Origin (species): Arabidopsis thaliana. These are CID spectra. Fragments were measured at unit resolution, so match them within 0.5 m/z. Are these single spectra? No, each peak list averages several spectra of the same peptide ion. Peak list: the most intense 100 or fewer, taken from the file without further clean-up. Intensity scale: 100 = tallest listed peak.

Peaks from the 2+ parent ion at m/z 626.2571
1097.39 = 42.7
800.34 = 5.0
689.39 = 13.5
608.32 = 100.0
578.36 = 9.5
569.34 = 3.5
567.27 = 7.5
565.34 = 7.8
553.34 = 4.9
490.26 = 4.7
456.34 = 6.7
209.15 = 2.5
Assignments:
800.34	y7
209.15	y2-H2O
553.34	a3
What it could be:
1) [iTRAQ4plex]-FC[Carbamidomethyl]EEEDAAH (0.60)